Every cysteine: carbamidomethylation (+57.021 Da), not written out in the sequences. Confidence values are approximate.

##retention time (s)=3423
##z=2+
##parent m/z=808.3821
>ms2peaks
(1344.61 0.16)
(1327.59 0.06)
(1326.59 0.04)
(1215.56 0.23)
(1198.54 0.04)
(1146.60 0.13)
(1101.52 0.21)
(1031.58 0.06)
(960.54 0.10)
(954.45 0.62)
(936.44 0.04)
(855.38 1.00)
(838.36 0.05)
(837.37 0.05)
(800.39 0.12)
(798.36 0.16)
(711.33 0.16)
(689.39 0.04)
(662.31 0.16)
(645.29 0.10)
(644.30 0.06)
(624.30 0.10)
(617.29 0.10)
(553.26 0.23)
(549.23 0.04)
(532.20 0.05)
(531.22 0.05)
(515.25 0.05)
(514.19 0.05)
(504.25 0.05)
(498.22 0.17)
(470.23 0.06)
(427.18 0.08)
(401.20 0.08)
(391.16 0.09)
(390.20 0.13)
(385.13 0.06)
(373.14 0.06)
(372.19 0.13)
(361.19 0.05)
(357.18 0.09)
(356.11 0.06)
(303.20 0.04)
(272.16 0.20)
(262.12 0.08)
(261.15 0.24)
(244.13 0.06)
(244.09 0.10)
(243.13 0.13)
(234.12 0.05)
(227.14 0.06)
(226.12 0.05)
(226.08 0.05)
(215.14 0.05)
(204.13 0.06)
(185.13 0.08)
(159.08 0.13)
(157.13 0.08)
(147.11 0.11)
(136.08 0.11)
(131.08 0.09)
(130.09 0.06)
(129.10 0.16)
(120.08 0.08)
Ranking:
  SAIENFVGSSAYENK	high, 99%
Chemical formula: C70H106N18O26
Bonds covered: 13 of 14
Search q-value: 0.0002
Organism: Segatella baroniae
Fragment matches: F immonium = 120.08, y1-H2O = 129.10, y1-NH3 = 130.09, a2 = 131.08, Y immonium = 136.08, y1 = 147.11, AI-CO internal = 157.13, b2 = 159.08, AI internal = 185.13, IE-CO internal = 215.14, EN-H2O internal = 226.08, NF-CO internal = 234.12, IE internal = 243.13, EN internal = 244.09, y2-NH3 = 244.13, y2 = 261.15, NF internal = 262.12, b3 = 272.16, IEN internal = 357.18, NFV internal = 361.19, y3-H2O = 372.19, y3 = 390.20, b4 = 401.20, b5-NH3 = 498.22, y4 = 553.26, y5 = 624.30, b6-H2O = 644.30, b6-NH3 = 645.29, b6 = 662.31, y6 = 711.33, y7 = 798.36, b8-H2O = 800.39, y8-H2O = 837.37, y8-NH3 = 838.36, y8 = 855.38, y9-H2O = 936.44, y9 = 954.45, y10 = 1101.52, y11-NH3 = 1198.54, y11 = 1215.56, y12-H2O = 1326.59, y12-NH3 = 1327.59, y12 = 1344.61

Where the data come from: Source organism: Segatella baroniae B14. Protein extraction, SDS-PAGE, in-gel tryptic digest, STAGE tips; nano-LC (C18, 110 min gradient) on Q Exactive HF-X, label-free quantification with MaxQuant. Protease for the digest: trypsin. Fragmentation = HCD.